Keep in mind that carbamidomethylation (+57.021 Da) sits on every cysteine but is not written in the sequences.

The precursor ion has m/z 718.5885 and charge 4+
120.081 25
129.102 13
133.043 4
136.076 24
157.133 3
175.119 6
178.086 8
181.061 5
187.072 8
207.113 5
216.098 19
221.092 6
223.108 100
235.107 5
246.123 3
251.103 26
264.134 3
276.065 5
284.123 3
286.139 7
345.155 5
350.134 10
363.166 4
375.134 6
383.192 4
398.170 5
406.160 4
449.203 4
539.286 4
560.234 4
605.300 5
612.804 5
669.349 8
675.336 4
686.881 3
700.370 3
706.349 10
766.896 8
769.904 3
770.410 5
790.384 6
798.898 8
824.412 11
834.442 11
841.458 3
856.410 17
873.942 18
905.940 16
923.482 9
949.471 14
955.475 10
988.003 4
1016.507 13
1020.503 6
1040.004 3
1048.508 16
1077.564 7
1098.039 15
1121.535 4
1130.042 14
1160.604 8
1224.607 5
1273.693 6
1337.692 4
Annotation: 175.119 y1, 605.300 y5, 706.349 y6, 834.442 y7, 949.471 y8, 1077.564 y9, 539.286 y9 2+, 1224.607 y10, 612.804 y10 2+, 1337.692 y11, 669.349 y11 2+, 798.898 y13 2+, 856.410 y14 2+, 905.940 y15 2+, 955.475 y16 2+, 1048.508 y18 2+, 1130.042 y19 2+, 251.103 b2, 398.170 b3, 1160.604 y10-CH4SO, 1273.693 y11-CH4SO, 766.896 y13-CH4SO 2+, 790.384 y13-NH3 2+, 824.412 y14-CH4SO 2+, 873.942 y15-CH4SO 2+, 923.482 y16-CH4SO 2+, 1016.507 y18-CH4SO 2+, 1040.004 y18-NH3 2+, 1098.039 y19-CH4SO 2+, 1121.535 y19-NH3 2+, 223.108 a2, 187.072 internal GE, 207.113 internal FS-CO, 216.098 internal SQ, 221.092 internal YG, 235.107 internal FS, 276.065 internal DC, 286.139 internal GEV, 345.155 internal FSQ-H2O, 350.134 internal YGE, 363.166 internal FSQ, 375.134 internal VDC, 449.203 internal YGEV, 120.081 Imm-F, 133.043 Imm-C(cam), 136.076 Imm-Y
Proposed peptide: SYFSQYGEVVDCVIM[Oxidation]KDKTTNQSR
Confidence in the match: secure, 99%
Runners-up: n/a
PTMs: oxidation on M15; Monoisotopic mass: 2870.3215 Da; Precursor mass error: +1.2 ppm; Bond coverage: 16 of 23; Species: Homo sapiens; Precursor neutral mass: 2870.325 Da; Order taken from the database: S1-Y2, S4-Q5, G7-E8, C12-V13, T20-S23

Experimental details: Sample from Homo sapiens. Sample conditions: clinical group: histologically normal; time: fetal; material: ovary; extract: basic reversed-phase peptide fractionation; method: basic reversed-phase fractionation, LTQ Orbitrap Elite; fraction: 17. Enzyme: trypsin. MS/MS fragmentation: HCD.